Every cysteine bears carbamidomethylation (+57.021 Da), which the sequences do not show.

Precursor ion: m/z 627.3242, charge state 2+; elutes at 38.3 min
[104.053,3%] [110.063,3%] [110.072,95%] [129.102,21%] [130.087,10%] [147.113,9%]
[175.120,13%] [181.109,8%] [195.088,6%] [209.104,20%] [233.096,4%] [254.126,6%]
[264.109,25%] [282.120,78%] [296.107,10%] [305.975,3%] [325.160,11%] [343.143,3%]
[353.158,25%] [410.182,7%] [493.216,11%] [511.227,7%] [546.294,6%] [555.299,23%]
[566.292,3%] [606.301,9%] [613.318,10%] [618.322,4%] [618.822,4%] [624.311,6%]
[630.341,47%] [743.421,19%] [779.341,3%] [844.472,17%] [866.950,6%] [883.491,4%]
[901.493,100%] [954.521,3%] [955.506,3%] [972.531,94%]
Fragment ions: 175.120 (y1 +R) | 630.341 (y5) | 743.421 (y6 +L) | 844.472 (y7 +T) | 901.493 (y8 +G) | 972.531 (y9 +A) | 555.299 (y10++ +H) | 282.120 (b3 +SGH) | 353.158 (b4 +A) | 410.182 (b5 +G) | 511.227 (b6 +T) | 624.311 (b7 +L) | 613.318 (y5-NH3) | 883.491 (y8-H2O) | 954.521 (y9-H2O) | 955.506 (y9-NH3) | 546.294 (y10-H2O++) | 264.109 (b3-H2O) | 493.216 (b6-H2O) | 606.301 (b7-H2O) | 254.126 (a3) | 325.160 (a4) | 618.322 (precursor-H2O++) | 181.109 (int. HA-CO) | 195.088 (int. GH) | 209.104 (int. HA) | 343.143 (int. PMN) | 104.053 (Imm-M) | 110.072 (Imm-H) | 618.822 (precursor-H2O++ M+1)
Sequence: SGHAGTLPMNIR - 99%
Bond coverage: 7 of 11; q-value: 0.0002; Source protein: N-carbamoyl-L-amino acid hydrolase (CD630_20270, Q187Z4); Location: 220-231; Taxon: Clostridioides difficile; Neutral mass: 1252.634 Da; Order not fixed by the main ion series: S1-G2, P8-I11

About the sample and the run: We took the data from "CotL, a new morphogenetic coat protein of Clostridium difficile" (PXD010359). The origin of the sample is Clostridioides difficile 630. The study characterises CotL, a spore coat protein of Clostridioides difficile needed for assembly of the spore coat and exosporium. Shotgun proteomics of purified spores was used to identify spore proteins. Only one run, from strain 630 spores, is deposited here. The digest was prepared with trypsin. How were the spectra acquired? On Q Exactive HF, using HCD.